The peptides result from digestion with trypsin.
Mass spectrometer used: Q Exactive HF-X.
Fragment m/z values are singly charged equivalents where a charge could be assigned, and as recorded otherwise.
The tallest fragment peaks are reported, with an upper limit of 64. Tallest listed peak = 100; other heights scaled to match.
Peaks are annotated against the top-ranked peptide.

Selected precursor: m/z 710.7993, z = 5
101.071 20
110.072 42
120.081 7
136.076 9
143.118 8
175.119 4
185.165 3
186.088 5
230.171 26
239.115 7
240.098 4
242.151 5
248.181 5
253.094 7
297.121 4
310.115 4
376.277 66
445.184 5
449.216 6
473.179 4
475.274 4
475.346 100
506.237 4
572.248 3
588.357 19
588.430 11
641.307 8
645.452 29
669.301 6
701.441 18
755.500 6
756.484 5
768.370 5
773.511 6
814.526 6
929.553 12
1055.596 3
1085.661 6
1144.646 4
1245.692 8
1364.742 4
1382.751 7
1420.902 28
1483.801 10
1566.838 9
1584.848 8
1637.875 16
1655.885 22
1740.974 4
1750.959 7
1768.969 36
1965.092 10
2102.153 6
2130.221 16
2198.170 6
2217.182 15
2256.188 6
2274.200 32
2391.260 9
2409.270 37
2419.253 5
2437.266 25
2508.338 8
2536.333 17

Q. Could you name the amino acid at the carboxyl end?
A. K, that is, lysine.

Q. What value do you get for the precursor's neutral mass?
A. 3548.960 Da, the result of (m/z minus 1.00728) times 5.

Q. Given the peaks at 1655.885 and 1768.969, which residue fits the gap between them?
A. The gap is 113.084, which matches leucine or isoleucine (L/I), residue mass 113.084.

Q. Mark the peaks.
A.
y1 376.277
y2 475.346
y3 588.430
y4 645.452
y5 773.511
b3 475.274
b4 588.357
b5 701.441
b6 814.526
b7 929.553
b10 1144.646
b11 1245.692
b12 1382.751
b13 1483.801
b14 1584.848
b15 1655.885
b16 1768.969
b18 1965.092
b19 2102.153
b20 2217.182
b21 2274.200
b22 2437.266
b23 2536.333
y5-17 756.484
b9-18 1055.596
b12-18 1364.742
b15-18 1637.875
b16-18 1750.959
b21-18 2256.188
b22-18 2419.253
a16 1740.974
a22 2409.270
a23 2508.338
int. QG 186.088
int. TH 239.115
int. LQ 242.151
int. HD 253.094
int. HDG 310.115
int. PVHD 449.216
int. HDGY 473.179
int. PVHDG 506.237
int. PVHDGY 669.301
immonium Q 101.071
immonium H 110.072
immonium Y 136.076
whole tag 230.171

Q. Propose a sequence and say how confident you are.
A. [TMT6plex]-STGLILDSGATHTTAIPVHDGYVLQQGIVK[TMT6plex] [0.99]

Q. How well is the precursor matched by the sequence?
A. Calculation gives m/z 710.7994, hence an error of -0.2 ppm.

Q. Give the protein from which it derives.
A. Actin-like protein 6A (ACTL6A, O96019), residues 165 to 194.

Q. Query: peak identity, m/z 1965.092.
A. Ion b18 is the peak at m/z 1965.092: the first 18 residues (STGLILDSGATHTTAIPV), charge 1+.

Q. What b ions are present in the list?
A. b3, b4, b5, b6, b7, b10, b11, b12, b13, b14, b15, b16, b18, b19, b20, b21, b22 and b23.